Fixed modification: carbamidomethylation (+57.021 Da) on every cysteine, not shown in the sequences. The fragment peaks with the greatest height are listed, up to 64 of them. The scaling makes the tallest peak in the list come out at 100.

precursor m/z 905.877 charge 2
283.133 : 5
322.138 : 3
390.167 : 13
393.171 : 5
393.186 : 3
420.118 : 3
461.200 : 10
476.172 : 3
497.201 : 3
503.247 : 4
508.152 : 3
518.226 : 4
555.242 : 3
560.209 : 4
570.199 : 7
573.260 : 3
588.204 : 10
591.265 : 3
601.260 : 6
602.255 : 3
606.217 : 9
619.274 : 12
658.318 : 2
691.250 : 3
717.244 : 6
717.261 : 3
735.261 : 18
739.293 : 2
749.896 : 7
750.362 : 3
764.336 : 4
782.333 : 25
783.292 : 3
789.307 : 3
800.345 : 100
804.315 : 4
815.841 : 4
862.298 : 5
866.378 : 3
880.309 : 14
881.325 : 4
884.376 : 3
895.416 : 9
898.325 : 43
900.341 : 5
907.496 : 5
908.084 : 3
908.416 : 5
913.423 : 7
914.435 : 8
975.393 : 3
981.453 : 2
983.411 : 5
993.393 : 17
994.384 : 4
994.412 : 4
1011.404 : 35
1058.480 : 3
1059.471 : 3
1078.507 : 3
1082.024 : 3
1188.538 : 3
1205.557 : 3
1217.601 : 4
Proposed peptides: {"DGSCSVEYIPYEAGTY": "90%"}
Modifications: only the fixed ones
Calculated monoisotopic mass: 1809.7403 Da
Source protein: Filamin-A (FLNA, P21333)
Position in protein: 1407-1422
Termini: one end was not made by the enzyme
Order taken from the database: D1-C4, S5-V6, P10-G14, T15-Y16
What each peak is: {"283.133": "y2", "800.345": "y7", "913.423": "y8", "420.118": "b4", "606.217": "b6", "735.261": "b7", "898.325": "b8", "1011.404": "b9", "322.138": "y3-H2O", "393.171": "y4-H2O", "782.333": "y7-H2O", "895.416": "y8-H2O", "1058.480": "y9-H2O", "588.204": "b6-H2O", "717.244": "b7-H2O", "880.309": "b8-H2O", "993.393": "b9-H2O", "983.411": "a9", "390.167": "PYE internal", "461.200": "PYEA internal", "503.247": "EYIP internal", "518.226": "PYEAG internal", "619.274": "PYEAGT internal"}

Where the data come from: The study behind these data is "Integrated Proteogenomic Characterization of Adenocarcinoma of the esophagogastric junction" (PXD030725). The sample material stems from Homo sapiens. Sample conditions: material: esophagogastric junction tissue. Proteins were cut into peptides with trypsin. Measurements were performed with autoflex as the instrument.